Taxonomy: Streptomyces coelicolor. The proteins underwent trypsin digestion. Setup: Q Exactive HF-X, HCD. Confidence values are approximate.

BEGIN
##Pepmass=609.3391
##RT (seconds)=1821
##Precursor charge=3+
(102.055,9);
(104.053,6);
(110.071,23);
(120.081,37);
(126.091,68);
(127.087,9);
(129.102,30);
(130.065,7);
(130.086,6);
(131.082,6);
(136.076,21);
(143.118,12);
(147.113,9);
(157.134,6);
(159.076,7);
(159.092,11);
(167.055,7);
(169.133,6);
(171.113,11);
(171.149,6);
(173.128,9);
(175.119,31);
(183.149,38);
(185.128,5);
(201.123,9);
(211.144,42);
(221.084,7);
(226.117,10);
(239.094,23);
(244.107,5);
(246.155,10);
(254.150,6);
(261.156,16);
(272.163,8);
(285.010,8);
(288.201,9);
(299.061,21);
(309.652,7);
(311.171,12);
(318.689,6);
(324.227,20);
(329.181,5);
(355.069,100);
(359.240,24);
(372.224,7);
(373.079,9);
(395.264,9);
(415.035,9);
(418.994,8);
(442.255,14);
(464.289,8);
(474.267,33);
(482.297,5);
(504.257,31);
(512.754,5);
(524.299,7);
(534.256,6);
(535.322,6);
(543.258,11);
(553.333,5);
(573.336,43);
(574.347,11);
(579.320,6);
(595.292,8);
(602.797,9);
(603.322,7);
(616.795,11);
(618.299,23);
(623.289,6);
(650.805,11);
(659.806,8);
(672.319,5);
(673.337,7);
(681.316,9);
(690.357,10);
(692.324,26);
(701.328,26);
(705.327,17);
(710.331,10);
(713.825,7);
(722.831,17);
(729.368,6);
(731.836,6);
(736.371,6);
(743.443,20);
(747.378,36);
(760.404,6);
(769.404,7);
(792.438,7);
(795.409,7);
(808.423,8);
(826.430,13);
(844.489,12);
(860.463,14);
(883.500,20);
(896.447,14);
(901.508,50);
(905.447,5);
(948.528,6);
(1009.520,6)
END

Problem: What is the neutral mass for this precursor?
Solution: 1824.995 Da, which is the difference m/z − 1.00728 multiplied by 3.

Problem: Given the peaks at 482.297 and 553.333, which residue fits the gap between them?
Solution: A residue mass of 71.037, that of alanine (A), matches the observed gap of 71.036.

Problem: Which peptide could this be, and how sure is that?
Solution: PLLASATDGVGTK(ac)VDIAR, 99%

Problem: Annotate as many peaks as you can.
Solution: 126.091 = immonium K(ac)-NH3 | 143.118 = immonium K(ac) | 175.119 = y1 | 183.149 = a2 | 211.144 = b2 | 246.155 = y2 | 311.171 = GTK(ac)-H2O internal | 324.227 = b3 | 329.181 = GTK(ac) internal | 359.240 = y3 | 372.224 = y6++ | 395.264 = b4 | 442.255 = y8-H2O++ | 464.289 = b5-H2O | 474.267 = y4 | 482.297 = b5 | 535.322 = b6-H2O | 553.333 = b6 | 573.336 = y5 | 743.443 = y6 | 769.404 = b8 | 826.430 = b9 | 844.489 = y7 | 883.500 = y8-H2O | 901.508 = y8

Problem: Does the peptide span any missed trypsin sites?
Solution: It has none.

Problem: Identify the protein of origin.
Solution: Phosphoribosylformylglycinamidine cyclo-ligase (purM, Q7AKK2), residues 60 to 77.

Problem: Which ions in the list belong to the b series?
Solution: b2, b3, b4, b5, b6, b8 and b9.

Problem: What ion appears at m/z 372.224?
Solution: What appears at m/z 372.224 is y6++, namely the last 6 residues (KVDIAR), charge 2+.